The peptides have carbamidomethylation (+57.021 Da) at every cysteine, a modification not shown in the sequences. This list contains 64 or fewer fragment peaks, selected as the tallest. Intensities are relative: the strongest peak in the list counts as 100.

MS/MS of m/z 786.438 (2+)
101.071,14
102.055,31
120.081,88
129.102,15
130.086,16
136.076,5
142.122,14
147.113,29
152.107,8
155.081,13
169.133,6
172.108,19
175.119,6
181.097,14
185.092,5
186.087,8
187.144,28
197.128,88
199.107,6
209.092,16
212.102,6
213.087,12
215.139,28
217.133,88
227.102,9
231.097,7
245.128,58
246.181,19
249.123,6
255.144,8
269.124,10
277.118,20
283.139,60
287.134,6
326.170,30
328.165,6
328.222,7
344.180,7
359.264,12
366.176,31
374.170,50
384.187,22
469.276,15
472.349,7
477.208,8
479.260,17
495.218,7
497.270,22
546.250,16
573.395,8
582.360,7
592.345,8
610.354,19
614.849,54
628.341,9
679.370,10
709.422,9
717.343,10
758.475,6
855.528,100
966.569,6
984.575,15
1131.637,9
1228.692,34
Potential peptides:
1) LTEPFEPGQTLLVK: very high, 99%
Monoisotopic mass: 1570.8607 Da
Backbone bonds with an ion: 11 of 13
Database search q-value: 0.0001
Species: Brugia malayi
Observed mass: 1570.861 Da
Residues the ladder does not order: L1-T2, G8-Q9
Fragment matches: 147.113: y1, 246.181: y2, 359.264: y3, 472.349: y4, 573.395: y5, 758.475: y7, 855.528: y8, 984.575: y9, 1131.637: y10, 1228.692: y11, 614.849: y11^2, 679.370: y12^2, 215.139: b2, 344.180: b3, 717.343: b6, 129.102: y1-H2O, 130.086: y1-NH3, 966.569: y9-H2O, 197.128: b2-H2O, 326.170: b3-H2O, 187.144: a2, 155.081: internal PG, 186.087: internal GQ, 199.107: internal EP-CO, 209.092: internal EP-H2O, 213.087: internal TE-H2O, 217.133: internal PF-CO, 227.102: internal EP, 231.097: internal TE, 245.128: internal PF, 249.123: internal FE-CO, 269.124: internal GQT-H2O, 277.118: internal FE, 283.139: internal PGQ, 287.134: internal GQT, 328.222: internal TLL, 374.170: internal EPF, 384.187: internal PGQT, 497.270: internal PGQTL, 610.354: internal PGQTLL, 101.071: Q immonium, 102.055: E immonium, 120.081: F immonium

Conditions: organism=Brugia malayi. Worm lysis in SDS/DTT, FASP trypsin digestion, optional Fbs1-GYR N-glycopeptide enrichment, PNGase F deglycosylation in 18O water; nanoLC C18 (Aurora 25 cm) 180 min gradient, Q Exactive, top-10 stepped-energy HCD, technical triplicates. Conditions of this sample: material: whole worms; time: adult male; treatment: PNGase F deglycosylation in 18O water; extract: total tryptic peptides (no enrichment). Peptides were generated by digestion with trypsin. The mass spectrometer was Q Exactive.